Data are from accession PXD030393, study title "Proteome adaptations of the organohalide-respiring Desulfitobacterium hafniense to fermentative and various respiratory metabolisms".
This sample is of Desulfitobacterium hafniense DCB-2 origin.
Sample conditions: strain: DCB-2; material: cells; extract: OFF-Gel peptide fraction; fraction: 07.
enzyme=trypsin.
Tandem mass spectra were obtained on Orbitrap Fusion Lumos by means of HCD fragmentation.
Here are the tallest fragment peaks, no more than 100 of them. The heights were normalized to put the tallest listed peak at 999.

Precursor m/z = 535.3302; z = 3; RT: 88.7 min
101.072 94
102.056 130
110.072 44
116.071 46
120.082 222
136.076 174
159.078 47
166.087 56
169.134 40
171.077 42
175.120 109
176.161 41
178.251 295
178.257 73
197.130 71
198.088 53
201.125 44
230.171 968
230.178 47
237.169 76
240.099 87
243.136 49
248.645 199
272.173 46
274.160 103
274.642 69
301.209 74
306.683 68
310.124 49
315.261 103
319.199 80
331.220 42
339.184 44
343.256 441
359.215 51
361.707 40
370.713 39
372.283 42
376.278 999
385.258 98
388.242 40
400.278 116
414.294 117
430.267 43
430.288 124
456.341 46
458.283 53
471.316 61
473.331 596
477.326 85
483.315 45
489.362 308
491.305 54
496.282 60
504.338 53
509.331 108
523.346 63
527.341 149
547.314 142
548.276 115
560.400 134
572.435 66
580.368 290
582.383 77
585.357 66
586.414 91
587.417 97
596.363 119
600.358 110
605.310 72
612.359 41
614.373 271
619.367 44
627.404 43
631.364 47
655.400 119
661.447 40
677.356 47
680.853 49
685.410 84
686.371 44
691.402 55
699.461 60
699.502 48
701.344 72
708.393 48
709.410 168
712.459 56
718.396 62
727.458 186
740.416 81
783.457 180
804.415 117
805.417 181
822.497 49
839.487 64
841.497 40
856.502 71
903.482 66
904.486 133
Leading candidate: (+229.16)-LSPSLESTALK(+229.16)
Reliability: 0.99
Elemental formula: C66[13C]8H128N14[15N]2O22
Precursor mass error: +5.6 ppm
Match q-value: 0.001
Stretches of unproven order: none
What each peak is: 376.278 is y1, 489.362 is y2, 560.400 is y3, 661.447 is y4, 631.364 is y10(2+), 343.256 is b1, 430.288 is b2, 527.341 is b3, 614.373 is b4, 727.458 is b5, 856.502 is b6, 509.331 is b3-H2O, 596.363 is b4-H2O, 315.261 is a1, 699.461 is a5, 102.056 is imm E, 230.171 is whole tag
Apparently also in the isolation window: (+229.16)-GIM(+15.99)EQVILPK(+229.16)/3 at m/z 534.66, with 400.278 is b2, 473.331 is y2, 547.314 is b3, 586.414 is y3, 699.502 is y4, 804.415 is b5, 903.482 is b6